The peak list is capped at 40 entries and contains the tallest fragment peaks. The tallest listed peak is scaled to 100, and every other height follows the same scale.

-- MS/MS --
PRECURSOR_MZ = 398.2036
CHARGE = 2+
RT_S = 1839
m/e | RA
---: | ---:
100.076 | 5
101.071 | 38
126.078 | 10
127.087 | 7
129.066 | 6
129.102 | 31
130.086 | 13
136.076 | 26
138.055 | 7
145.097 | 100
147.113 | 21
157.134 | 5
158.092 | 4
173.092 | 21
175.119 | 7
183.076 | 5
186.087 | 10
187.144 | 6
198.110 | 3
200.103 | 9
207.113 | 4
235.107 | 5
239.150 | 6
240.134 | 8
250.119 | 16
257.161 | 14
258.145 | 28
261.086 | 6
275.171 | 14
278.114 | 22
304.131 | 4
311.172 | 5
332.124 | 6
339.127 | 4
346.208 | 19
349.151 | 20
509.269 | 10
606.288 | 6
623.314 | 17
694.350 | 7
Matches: {"TANYAQK": 0.99}
Elemental formula: C34H54N10O12
Precursor mass error: +0.5 ppm
Bonds covered: 6 of 6
Precursor neutral mass: 794.393 Da
Termini: one end was not made by the enzyme
Residues the ladder does not order: none
Explained peaks:
mz,ion
101.071,imm(Q)
129.102,y_1-H2O
130.086,y_1-NH3
136.076,imm(Y)
145.097,a_2
147.113,y_1
158.092,internal AN-CO
173.092,b_2
186.087,internal AN
200.103,internal AQ
207.113,internal YA-CO
235.107,internal YA
250.119,internal NY-CO
257.161,y_2-H2O
258.145,y_2-NH3
275.171,y_2
278.114,internal NY
346.208,y_3
349.151,internal ANY
509.269,y_4
606.288,y_5-NH3
623.314,y_5
694.350,y_6

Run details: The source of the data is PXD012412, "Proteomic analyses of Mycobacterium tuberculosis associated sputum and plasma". Species in the dataset: Mycobacterium tuberculosis and Homo sapiens. Sample details: extract: FASP tryptic digest. Digestion protease: trypsin. Run on Q Exactive, fragmented with HCD.